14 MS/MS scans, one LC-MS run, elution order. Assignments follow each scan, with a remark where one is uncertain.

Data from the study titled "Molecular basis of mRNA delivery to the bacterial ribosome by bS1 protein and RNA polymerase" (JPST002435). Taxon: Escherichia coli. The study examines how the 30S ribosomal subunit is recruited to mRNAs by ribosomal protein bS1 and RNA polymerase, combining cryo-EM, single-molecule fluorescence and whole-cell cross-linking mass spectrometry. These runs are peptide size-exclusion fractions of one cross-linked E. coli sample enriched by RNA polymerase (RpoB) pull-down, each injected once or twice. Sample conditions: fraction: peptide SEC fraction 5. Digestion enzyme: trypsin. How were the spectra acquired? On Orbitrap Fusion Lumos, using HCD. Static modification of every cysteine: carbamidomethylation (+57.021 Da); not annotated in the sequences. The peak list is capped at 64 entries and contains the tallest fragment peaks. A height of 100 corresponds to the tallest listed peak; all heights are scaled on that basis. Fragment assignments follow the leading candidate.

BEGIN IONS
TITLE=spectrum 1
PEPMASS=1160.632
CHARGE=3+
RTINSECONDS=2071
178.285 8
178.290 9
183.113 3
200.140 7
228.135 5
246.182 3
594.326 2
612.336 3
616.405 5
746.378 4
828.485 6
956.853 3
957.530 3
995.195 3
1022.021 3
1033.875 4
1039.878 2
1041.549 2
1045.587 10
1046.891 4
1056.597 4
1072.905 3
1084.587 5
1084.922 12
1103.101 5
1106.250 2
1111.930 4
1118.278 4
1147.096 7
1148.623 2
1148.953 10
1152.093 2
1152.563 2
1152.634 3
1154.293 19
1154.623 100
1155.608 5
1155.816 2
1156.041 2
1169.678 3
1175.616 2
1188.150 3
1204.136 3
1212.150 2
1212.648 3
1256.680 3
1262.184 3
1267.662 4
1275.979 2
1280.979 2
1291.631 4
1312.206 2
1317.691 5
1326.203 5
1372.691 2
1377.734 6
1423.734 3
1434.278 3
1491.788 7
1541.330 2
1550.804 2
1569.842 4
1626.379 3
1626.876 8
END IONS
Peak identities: 200.140 [a2]; 228.135 [b2]; 246.182 [y2]; 594.326 [b6-H2O]; 612.336 [b6]; 616.405 [y6]; 828.485 [y8]; 957.530 [y9]; 1022.021 [b19-NH3 2+]; 1045.587 [y19 2+]; 1046.891 [y29 3+]; 1056.597 [y10]; 1084.587 [y30 3+]; 1084.922 [y30 3+ M+1]; 1103.101 [y20 2+]; 1147.096 [b21-NH3 2+]; 1152.634 [y21 2+]; 1154.293 [parent-H2O 3+]; 1154.623 [parent-NH3 3+]; 1155.608 [b21 2+]; 1169.678 [y11]; 1175.616 [b11]; 1188.150 [y22 2+]; 1212.150 [b22 2+]; 1212.648 [b22 2+ M+1]; 1256.680 [y23 2+]; 1312.206 [y24-NH3 2+]; 1317.691 [b24-NH3 2+]; 1326.203 [b24 2+]; 1372.691 [b13-NH3]; 1377.734 [y25 2+]; 1423.734 [b26-NH3 2+]; 1434.278 [y26 2+]; 1491.788 [y27 2+]; 1541.330 [y28 2+]; 1569.842 [y29 2+]; 1626.379 [y30 2+]; 1626.876 [y30 2+ M+1]
ID: QVIGVDINQHAVDTINRGEIHIVEPDLASVVK picked at isotope +1
Confidence: almost certain, 99%
Close rivals: -
Calculated monoisotopic mass: 3477.8580 Da
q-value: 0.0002

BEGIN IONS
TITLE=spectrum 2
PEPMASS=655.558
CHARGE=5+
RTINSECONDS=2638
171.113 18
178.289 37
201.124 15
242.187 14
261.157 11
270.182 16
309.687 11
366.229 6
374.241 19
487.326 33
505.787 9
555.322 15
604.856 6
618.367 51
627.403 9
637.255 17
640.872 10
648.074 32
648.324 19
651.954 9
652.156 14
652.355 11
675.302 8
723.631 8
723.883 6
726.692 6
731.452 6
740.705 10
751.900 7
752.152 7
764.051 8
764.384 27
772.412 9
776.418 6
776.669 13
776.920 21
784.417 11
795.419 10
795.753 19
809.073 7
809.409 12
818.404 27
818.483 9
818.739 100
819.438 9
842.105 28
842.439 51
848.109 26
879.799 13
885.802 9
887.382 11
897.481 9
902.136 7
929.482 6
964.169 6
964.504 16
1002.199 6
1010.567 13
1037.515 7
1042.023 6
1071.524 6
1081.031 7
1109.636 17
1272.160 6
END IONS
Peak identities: 171.113 [b2]; 242.187 [a3]; 261.157 [y2]; 270.182 [b3]; 309.687 [y5 2+]; 366.229 [y6 2+]; 374.241 [y3]; 487.326 [y4]; 618.367 [y5]; 651.954 [parent-NH3 5+]; 652.156 [parent-NH3 5+ M+1]; 652.355 [parent-NH3 5+ M+2]; 723.883 [y13 2+]; 731.452 [y6]; 772.412 [y14 2+]; 795.419 [b22 3+]; 795.753 [b22 3+ M+1]; 818.483 [y7]; 848.109 [b24 3+]; 885.802 [b25 3+]; 902.136 [y24 3+]; 929.482 [b26 3+]; 964.169 [y26 3+]; 964.504 [y26 3+ M+1]
ID: VAVLSVTEGEDKPLKYPHMFAAASLMLLNK picked at isotope +1
Confidence: highly likely, 90%
Close rivals: -
Calculated monoisotopic mass: 3271.7349 Da
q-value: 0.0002

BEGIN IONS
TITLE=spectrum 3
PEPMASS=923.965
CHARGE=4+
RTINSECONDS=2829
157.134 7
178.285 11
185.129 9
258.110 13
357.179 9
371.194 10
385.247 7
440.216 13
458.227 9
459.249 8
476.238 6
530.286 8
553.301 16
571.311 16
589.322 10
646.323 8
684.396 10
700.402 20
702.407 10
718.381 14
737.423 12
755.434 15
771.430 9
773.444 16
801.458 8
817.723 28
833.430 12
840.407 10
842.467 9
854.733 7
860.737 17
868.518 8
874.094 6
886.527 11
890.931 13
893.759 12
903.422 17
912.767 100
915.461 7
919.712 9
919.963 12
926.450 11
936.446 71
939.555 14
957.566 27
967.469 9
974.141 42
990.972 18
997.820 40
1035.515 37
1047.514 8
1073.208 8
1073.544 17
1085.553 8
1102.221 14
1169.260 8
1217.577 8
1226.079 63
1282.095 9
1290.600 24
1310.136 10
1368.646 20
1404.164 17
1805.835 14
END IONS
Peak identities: 157.134 [int(LA-CO)]; 185.129 [int(LA)]; 258.110 [b3-H2O]; 357.179 [int(AGVE)]; 371.194 [b4-H2O]; 385.247 [int(SILA)]; 458.227 [b5-H2O]; 459.249 [y3]; 476.238 [b5]; 530.286 [y4]; 571.311 [b6-H2O]; 589.322 [b6]; 646.323 [int(PYQEK)]; 684.396 [b7-H2O]; 702.407 [b7]; 755.434 [b8-H2O]; 771.430 [y6]; 773.444 [b8]; 817.723 [y20 3+]; 842.467 [y7]; 860.737 [y21 3+]; 868.518 [b9-H2O]; 886.527 [b9]; 893.759 [y22 3+]; 903.422 [y15 2+]; 912.767 [y23 3+]; 919.712 [parent-NH3 4+]; 919.963 [parent-NH3 4+ M+1]; 936.446 [y24 3+]; 939.555 [b10-H2O]; 957.566 [b10]; 967.469 [y16 2+]; 974.141 [y25 3+]; 997.820 [y26 3+]; 1035.515 [y27 3+]; 1073.208 [y28 3+]; 1073.544 [y28 3+ M+1]; 1085.553 [y9]; 1102.221 [y29 3+]; 1217.577 [y20-NH3 2+]; 1226.079 [y20 2+]; 1282.095 [y21-NH3 2+]; 1290.600 [y21 2+]; 1368.646 [y23 2+]; 1404.164 [y24 2+]; 1805.835 [y15]
ID: TSSLSILAIAGVEPYQEKPGEE(+14.02)YMNEAQLAHFR
Confidence: about even, 40%
Close rivals: TSSLSILAIAGVEPYQEKPGE(+14.02)EYMNEAQLAHFR - about even, 40%
Positional isomers that this scan does not fully resolve.

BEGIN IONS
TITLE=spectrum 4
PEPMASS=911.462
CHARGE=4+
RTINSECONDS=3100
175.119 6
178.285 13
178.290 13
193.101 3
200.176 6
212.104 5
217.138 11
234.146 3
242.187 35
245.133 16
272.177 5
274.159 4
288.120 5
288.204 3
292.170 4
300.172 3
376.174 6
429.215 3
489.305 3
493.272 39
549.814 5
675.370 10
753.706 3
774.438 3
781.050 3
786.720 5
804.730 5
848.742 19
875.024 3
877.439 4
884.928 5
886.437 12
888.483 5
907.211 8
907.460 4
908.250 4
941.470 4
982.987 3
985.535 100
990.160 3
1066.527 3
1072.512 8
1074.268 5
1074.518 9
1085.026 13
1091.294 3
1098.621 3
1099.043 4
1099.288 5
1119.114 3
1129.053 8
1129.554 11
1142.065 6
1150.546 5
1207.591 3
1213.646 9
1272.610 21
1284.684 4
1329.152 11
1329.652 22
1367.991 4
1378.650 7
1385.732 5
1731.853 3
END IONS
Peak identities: nothing assigned
ID: unassigned

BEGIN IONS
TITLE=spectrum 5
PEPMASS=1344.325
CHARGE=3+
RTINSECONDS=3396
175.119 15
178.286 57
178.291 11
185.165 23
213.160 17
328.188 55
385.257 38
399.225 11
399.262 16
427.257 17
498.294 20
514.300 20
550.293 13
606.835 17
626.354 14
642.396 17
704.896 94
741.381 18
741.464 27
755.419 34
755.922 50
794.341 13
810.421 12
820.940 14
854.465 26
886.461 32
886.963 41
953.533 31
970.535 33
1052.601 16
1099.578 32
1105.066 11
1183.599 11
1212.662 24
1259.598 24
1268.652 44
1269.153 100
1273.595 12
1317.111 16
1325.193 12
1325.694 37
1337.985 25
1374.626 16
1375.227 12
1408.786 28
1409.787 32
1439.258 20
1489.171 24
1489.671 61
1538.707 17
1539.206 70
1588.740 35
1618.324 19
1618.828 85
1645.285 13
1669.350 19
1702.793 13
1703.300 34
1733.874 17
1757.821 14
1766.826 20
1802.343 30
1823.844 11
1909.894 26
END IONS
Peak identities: 175.119 [y1]; 794.341 [b7]; 810.421 [y6]; 1183.599 [y21-NH3 2+]; 1269.153 [y23 2+]; 1325.694 [y24 2+]; 1337.985 [parent-H2O 3+]; 1375.227 [y25 2+]; 1439.258 [y26 2+]; 1618.828 [y29 2+]; 1669.350 [y30 2+]; 1733.874 [y31 2+]; 1757.821 [b17-H2O]
ID: GFMEVETPMMQVIPGGAAARPFITHHN(+0.98)ALDLDMYLR picked at isotope +1
Confidence: more likely than not, 75%
Close rivals: GFMEVETPMMQ(+0.98)VIPGGAAARPFITHHNALDLDMYLR picked at isotope +1 - less likely, 15%

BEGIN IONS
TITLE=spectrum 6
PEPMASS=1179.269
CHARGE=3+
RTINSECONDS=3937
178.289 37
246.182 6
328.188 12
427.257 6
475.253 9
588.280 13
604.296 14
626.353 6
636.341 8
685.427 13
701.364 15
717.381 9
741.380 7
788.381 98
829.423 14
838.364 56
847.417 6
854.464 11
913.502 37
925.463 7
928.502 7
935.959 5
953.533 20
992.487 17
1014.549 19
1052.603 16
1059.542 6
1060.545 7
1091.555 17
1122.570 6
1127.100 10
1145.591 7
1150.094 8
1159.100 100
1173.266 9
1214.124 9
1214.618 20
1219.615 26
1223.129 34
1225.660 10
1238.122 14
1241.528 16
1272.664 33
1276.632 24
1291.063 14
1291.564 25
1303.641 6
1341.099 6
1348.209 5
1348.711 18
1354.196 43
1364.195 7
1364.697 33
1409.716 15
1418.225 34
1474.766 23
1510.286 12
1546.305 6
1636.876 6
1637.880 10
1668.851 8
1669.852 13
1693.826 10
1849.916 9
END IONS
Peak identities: 588.280 [b6]; 636.341 [y6]; 701.364 [b7]; 829.423 [b8]; 847.417 [y17 2+]; 925.463 [y19 2+]; 992.487 [b9]; 1091.555 [b10]; 1122.570 [y33 3+]; 1127.100 [y24-CH4SO 2+]; 1150.094 [y24-H2O 2+]; 1159.100 [y24 2+]; 1173.266 [parent-H2O 3+]; 1214.124 [y25-H2O 2+]; 1214.618 [y25-NH3 2+]; 1219.615 [b11]; 1223.129 [y25 2+]; 1272.664 [y26 2+]; 1354.196 [y27 2+]; 1409.716 [y28-NH3 2+]; 1418.225 [y28 2+]; 1474.766 [y29 2+]; 1510.286 [y30 2+]; 1669.852 [b16-NH3]; 1693.826 [y17]; 1849.916 [y19]
ID: AVGW(+31.99)AALQYVQPGTIVGVGTGSTAAHFIDALGTM(+15.99)K
Confidence: less likely, 35%
Close rivals: -

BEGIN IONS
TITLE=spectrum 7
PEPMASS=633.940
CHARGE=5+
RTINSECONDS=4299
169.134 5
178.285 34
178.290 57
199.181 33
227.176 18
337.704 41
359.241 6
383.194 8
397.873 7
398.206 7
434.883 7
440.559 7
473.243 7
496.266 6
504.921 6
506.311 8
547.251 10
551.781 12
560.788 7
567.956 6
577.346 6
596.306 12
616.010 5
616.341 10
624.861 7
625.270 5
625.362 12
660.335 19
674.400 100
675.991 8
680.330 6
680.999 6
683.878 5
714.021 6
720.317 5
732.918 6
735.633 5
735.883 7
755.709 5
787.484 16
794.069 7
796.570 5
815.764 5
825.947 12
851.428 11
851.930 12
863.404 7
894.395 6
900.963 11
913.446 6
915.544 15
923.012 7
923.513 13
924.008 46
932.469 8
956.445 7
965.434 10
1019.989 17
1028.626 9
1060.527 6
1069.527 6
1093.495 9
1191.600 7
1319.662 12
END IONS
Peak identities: 199.181 [a2]; 227.176 [b2]; 337.704 [y6 2+]; 359.241 [y3]; 383.194 [int(PVAD)]; 506.311 [y4]; 551.781 [b10-H2O 2+]; 560.788 [b10 2+]; 577.346 [y5]; 596.306 [b11 2+]; 660.335 [b12 2+]; 674.400 [y6]; 732.918 [y13 2+]; 787.484 [y7]; 825.947 [y15 2+]; 851.428 [b16 2+]; 851.930 [b16 2+ M+1]; 900.963 [b17 2+]; 915.544 [y8]; 924.008 [y17 2+]; 1019.989 [b19 2+]; 1028.626 [y9]; 1060.527 [b20-H2O 2+]; 1069.527 [b20 2+]; 1191.600 [b11]; 1319.662 [b12]
ID: IITDVHEPSQAQPVADVVDVIQLPAFLAR, carrying an aluminium ion in place of three protons (+23.958 Da) at an undetermined site
Confidence: highly likely, 90%
Close rivals: -

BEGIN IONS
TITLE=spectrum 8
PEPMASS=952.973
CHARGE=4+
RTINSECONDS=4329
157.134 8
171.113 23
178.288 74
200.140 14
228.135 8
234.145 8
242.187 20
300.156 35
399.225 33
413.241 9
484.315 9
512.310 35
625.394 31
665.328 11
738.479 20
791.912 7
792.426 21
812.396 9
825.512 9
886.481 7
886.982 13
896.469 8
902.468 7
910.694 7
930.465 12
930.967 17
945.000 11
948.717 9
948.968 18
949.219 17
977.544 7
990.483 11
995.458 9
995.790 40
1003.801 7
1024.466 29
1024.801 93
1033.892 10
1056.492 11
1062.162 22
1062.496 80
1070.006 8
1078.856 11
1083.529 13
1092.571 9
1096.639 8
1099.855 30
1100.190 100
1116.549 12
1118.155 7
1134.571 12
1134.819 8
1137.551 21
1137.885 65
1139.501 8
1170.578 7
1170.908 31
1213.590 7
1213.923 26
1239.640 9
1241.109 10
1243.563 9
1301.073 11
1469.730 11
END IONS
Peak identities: 171.113 [b2]; 234.145 [y2]; 300.156 [b3]; 399.225 [b4]; 484.315 [a5]; 512.310 [b5]; 625.394 [b6]; 738.479 [b7]; 791.912 [y14 2+]; 792.426 [y7]; 825.512 [b8]; 930.465 [y16 2+]; 930.967 [y16 2+ M+1]; 948.717 [parent-NH3 4+]; 948.968 [parent-NH3 4+ M+1]; 949.219 [parent-NH3 4+ M+2]; 977.544 [y9]; 995.458 [y24 3+]; 1024.466 [y25 3+]; 1024.801 [y25 3+ M+1]; 1062.162 [y26 3+]; 1062.496 [y26 3+ M+1]; 1092.571 [y10]; 1096.639 [b10]; 1099.855 [y27 3+]; 1100.190 [y27 3+ M+1]; 1137.551 [y28 3+]; 1137.885 [y28 3+ M+1]; 1170.578 [b19 2+]; 1213.590 [y30 3+]; 1213.923 [y30 3+ M+1]; 1239.640 [y11]; 1469.730 [y13]
ID: GIEVLLLSDRIDEW(+31.99)M(+15.99)MNYLTEFDGKPFQSVSK
Confidence: about even, 40%
Close rivals: GIEVLLLSDRIDEW(+31.99)MM(+15.99)NYLTEFDGKPFQSVSK - about even, 40%; GIEVLLLSDRIDEWM(+15.99)M(+31.99)NYLTEFDGKPFQSVSK - less likely, 5%
Positional isomers that this scan does not fully resolve.

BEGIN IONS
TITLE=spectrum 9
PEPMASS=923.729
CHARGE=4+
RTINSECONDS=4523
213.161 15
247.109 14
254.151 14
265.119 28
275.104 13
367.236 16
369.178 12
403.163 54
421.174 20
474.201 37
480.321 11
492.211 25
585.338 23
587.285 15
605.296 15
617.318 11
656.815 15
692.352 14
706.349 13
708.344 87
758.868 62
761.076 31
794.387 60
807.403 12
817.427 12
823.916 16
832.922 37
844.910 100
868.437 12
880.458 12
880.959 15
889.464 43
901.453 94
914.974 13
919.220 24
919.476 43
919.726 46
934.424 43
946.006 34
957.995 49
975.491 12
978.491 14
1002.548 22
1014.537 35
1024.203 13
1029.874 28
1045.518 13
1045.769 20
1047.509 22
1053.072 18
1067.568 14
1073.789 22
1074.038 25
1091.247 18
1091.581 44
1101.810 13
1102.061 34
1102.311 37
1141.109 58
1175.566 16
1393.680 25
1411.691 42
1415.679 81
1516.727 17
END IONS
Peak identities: 213.161 [int(VL)]; 254.151 [int(VPG)]; 265.119 [a2]; 275.104 [b2-H2O]; 367.236 [int(PGVL)]; 369.178 [int(PE(+14.02)Q)]; 403.163 [b3-H2O]; 421.174 [b3]; 474.201 [b4-H2O]; 480.321 [int(PGVLL)]; 492.211 [b4]; 587.285 [b5-H2O]; 605.296 [b5]; 617.318 [y5]; 656.815 [b11 2+]; 706.349 [b12 2+]; 708.344 [y12 2+]; 758.868 [y13 2+]; 761.076 [y21 3+]; 794.387 [y14 2+]; 823.916 [b15-H2O 2+]; 832.922 [b15 2+]; 844.910 [y15 2+]; 880.458 [b16-H2O 2+]; 880.959 [b16-H2O 2+ M+1]; 889.464 [b16 2+]; 901.453 [y16 2+]; 919.220 [parent-H2O 4+]; 919.476 [parent-NH3 4+]; 919.726 [parent-NH3 4+ M+1]; 934.424 [y8]; 946.006 [b17 2+]; 957.995 [y17 2+]; 975.491 [b8]; 1002.548 [b18 2+]; 1014.537 [y18 2+]; 1029.874 [y28 3+]; 1047.509 [y9]; 1053.072 [b19 2+]; 1067.568 [y29 3+]; 1091.247 [y30 3+]; 1091.581 [y30 3+ M+1]; 1141.109 [y21 2+]; 1175.566 [b10]; 1393.680 [b12-H2O]; 1411.691 [b12]; 1415.679 [y12]; 1516.727 [y13]
ID: EYQAIEQLAEHVPGVLLLTATPE(+14.02)QLGMESHFAR
Confidence: highly likely, 85%
Close rivals: -
Calculated monoisotopic mass: 3690.8716 Da
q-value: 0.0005

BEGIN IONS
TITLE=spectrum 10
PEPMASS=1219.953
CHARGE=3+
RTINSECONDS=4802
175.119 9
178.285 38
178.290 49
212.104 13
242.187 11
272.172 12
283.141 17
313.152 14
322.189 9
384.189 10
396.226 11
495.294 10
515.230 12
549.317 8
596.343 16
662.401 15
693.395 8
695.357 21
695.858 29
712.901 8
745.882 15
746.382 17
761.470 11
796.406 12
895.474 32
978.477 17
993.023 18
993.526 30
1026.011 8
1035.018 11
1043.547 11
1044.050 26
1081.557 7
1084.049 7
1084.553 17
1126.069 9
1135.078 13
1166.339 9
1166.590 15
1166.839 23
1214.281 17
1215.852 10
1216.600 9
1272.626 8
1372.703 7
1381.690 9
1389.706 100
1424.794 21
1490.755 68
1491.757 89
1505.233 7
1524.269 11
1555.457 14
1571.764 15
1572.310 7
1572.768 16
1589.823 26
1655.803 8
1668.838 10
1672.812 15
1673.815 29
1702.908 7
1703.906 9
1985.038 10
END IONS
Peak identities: 175.119 [y1]; 212.104 [int(PN)]; 283.141 [int(PNA)]; 313.152 [int(PNT)]; 322.189 [y2]; 384.189 [int(NTPA)]; 396.226 [int(PNAL)]; 495.294 [int(PALVN)]; 515.230 [b5]; 549.317 [y4]; 596.343 [int(PNALVT)]; 662.401 [y5]; 695.357 [y12 2+]; 695.858 [y12 2+ M+1]; 745.882 [y13 2+]; 746.382 [y13 2+ M+1]; 761.470 [y6]; 796.406 [b8]; 895.474 [b9]; 993.023 [y18 2+]; 993.526 [y18 2+ M+1]; 1043.547 [y19 2+]; 1044.050 [y19 2+ M+1]; 1381.690 [y26 2+]; 1389.706 [y12]; 1490.755 [y13]; 1491.757 [y13 M+1]; 1571.764 [b16]; 1572.768 [b16 M+1]; 1589.823 [y14]; 1672.812 [b17]; 1673.815 [b17 M+1]; 1702.908 [y15]; 1703.906 [y15 M+1]; 1985.038 [y18]
ID: AMPNTPALVNAGM(+15.99)TSVTPNALVTPEDTADVLNIFR picked at isotope +1
Confidence: more likely than not, 75%
Close rivals: AMPNTPALVN(+0.98)AGM(+15.99)TSVTPNALVTPEDTADVLNIFR - less likely, 15%
Deamidation and a 13C precursor both add about 1 Da.

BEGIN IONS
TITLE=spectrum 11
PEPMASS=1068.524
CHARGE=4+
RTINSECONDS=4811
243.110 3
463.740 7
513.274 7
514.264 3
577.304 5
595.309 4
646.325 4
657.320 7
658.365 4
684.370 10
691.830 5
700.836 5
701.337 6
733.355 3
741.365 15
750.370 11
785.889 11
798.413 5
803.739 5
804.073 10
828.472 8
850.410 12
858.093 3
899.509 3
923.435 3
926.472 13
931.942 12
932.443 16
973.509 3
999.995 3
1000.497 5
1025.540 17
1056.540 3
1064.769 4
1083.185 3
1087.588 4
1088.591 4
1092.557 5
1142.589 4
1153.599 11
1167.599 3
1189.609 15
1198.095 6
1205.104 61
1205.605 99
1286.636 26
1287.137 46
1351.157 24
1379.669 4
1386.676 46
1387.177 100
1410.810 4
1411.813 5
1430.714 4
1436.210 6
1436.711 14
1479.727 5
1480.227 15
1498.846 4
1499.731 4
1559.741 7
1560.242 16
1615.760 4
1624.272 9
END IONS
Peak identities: 243.110 [int(NQ)]; 463.740 [b8 2+]; 513.274 [b9 2+]; 514.264 [b4]; 577.304 [b10 2+]; 657.320 [b11 2+]; 684.370 [b6]; 691.830 [b12-H2O 2+]; 700.836 [b12 2+]; 701.337 [b12 2+ M+1]; 741.365 [b13-H2O 2+]; 750.370 [b13 2+]; 785.889 [b14 2+]; 798.413 [b7]; 803.739 [y20 3+]; 804.073 [y20 3+ M+1]; 850.410 [b15 2+]; 858.093 [y21 3+]; 923.435 [b16-NH3 2+]; 926.472 [b8]; 931.942 [b16 2+]; 932.443 [b16 2+ M+1]; 973.509 [y8]; 999.995 [y16 2+]; 1000.497 [y16 2+ M+1]; 1025.540 [b9]; 1056.540 [y17 2+]; 1153.599 [b10]; 1205.104 [y20 2+]; 1205.605 [y20 2+ M+1]; 1286.636 [y21 2+]; 1287.137 [y21 2+ M+1]; 1351.157 [y22 2+]; 1379.669 [y11]; 1386.676 [y23 2+]; 1387.177 [y23 2+ M+1]; 1436.210 [y24 2+]; 1436.711 [y24 2+ M+1]; 1479.727 [y25 2+]; 1480.227 [y25 2+ M+1]; 1499.731 [b13]; 1559.741 [y26 2+]; 1560.242 [y26 2+ M+1]
ID: RIEDGINQVQCSVAEYPEAITYLLEQYDRVEAE(+14.02)EAR
Confidence: less likely, 10%
Close rivals: RIEDGINQVQCSVAEYPEAITYLLEQYDRVE(+14.02)AEEAR - less likely, 10%; RIEDGINQVQCSVAEYPEAITYLLEQYDRVEAEE(+14.02)AR - less likely, 10%; RIEDGINQVQCSVAEYPEAITYLLEQYDR(+14.02)VEAEEAR - less likely, 5%
Positional isomers that this scan does not fully resolve.

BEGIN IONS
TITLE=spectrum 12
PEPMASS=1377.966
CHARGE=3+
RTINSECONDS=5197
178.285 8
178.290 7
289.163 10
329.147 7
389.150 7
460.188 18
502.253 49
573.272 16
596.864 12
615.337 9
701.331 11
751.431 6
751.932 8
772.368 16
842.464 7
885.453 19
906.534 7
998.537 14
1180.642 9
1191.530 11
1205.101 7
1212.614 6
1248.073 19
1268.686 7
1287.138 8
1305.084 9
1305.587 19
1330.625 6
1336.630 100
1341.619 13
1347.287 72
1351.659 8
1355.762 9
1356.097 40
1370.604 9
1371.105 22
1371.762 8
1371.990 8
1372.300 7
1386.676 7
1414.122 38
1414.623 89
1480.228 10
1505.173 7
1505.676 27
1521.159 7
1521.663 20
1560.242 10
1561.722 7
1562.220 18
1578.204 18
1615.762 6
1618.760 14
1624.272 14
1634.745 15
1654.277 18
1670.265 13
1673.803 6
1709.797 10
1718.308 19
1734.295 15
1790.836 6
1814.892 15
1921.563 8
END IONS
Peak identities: 701.331 [b7]; 772.368 [b8]; 885.453 [b9]; 1386.676 [b13]
ID: TTVNGMPALRETDTFDTFMESSWYYARYTCPQYK picked at isotope +2
Confidence: less likely, 30%
Close rivals: TTVNGMPALRETDTFDTFMESSWYYARYTCPEYK picked at isotope +1 - less likely, 5%
More than one peptide fits the precursor and some of the fragments.

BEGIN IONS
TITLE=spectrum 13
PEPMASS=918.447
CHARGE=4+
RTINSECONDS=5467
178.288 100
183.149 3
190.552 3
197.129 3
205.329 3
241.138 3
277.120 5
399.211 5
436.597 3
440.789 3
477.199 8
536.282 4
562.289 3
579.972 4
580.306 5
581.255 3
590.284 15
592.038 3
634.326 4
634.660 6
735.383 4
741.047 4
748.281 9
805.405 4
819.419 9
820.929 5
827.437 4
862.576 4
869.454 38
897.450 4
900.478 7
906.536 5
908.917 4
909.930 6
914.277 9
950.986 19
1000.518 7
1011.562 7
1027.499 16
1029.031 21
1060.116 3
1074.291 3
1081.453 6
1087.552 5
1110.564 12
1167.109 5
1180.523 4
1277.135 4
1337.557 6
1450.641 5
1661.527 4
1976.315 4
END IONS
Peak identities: 277.120 [b2]; 399.211 [y3]; 477.199 [b4]; 562.289 [a5]; 579.972 [y16 3+]; 580.306 [y16 3+ M+1]; 590.284 [b5]; 634.326 [y17 3+]; 634.660 [y17 3+ M+1]; 820.929 [y15 2+]; 827.437 [y7]; 869.454 [y16 2+]; 950.986 [y17 2+]; 1000.518 [y18 2+]; 1011.562 [y9]; 1027.499 [y28 3+]; 1029.031 [y19 2+]; 1110.564 [y20 2+]; 1167.109 [y21 2+]; 1337.557 [b12]; 1450.641 [b13]
ID: FEEAIPSADDFDLYGVYPAIDACVALSELVHSR picked at isotope +1
Confidence: highly likely, 90%
Close rivals: -
Calculated monoisotopic mass: 3668.7345 Da
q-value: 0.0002

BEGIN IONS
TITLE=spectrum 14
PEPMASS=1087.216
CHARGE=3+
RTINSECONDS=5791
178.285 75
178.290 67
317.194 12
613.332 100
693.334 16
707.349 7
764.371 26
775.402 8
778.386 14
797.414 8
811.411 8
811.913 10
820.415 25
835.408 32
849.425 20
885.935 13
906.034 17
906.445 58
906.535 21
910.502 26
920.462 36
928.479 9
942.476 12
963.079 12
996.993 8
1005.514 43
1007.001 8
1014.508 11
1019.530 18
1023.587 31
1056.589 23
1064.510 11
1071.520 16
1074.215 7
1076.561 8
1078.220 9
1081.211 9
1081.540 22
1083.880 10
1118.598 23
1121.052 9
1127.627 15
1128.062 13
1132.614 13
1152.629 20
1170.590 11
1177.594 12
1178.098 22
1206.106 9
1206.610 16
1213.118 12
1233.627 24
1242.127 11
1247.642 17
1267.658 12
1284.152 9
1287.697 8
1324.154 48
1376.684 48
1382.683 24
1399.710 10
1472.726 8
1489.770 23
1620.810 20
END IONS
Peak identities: 317.194 [y3]; 613.332 [b5]; 693.334 [y6]; 764.371 [y7]; 797.414 [b7]; 811.411 [b14-H2O 2+]; 811.913 [b14-H2O 2+ M+1]; 820.415 [b14 2+]; 835.408 [y8]; 885.935 [b15 2+]; 906.445 [y9]; 910.502 [b8]; 942.476 [b16 2+]; 996.993 [y18 2+]; 1005.514 [y10]; 1007.001 [b17 2+]; 1023.587 [b9]; 1071.520 [b18 2+]; 1081.211 [parent-H2O 3+]; 1081.540 [parent-NH3 3+]; 1118.598 [y11]; 1128.062 [b19 2+]; 1152.629 [b10]; 1177.594 [b20 2+]; 1178.098 [b20 2+ M+1]; 1213.118 [b21 2+]; 1247.642 [y12]; 1267.658 [b11]; 1284.152 [b23 2+]; 1324.154 [y24 2+]; 1376.684 [y13]; 1382.683 [b12]; 1489.770 [y14]; 1620.810 [y15]
ID: RVEIDPSLLEDDKEMLED(+14.02)LVAAAFNDAAR
Confidence: more likely than not, 65%
Close rivals: RVEIDPSLLEDDKEMLE(+14.02)DLVAAAFNDAAR - less likely, 15%
Positional isomers that this scan does not fully resolve.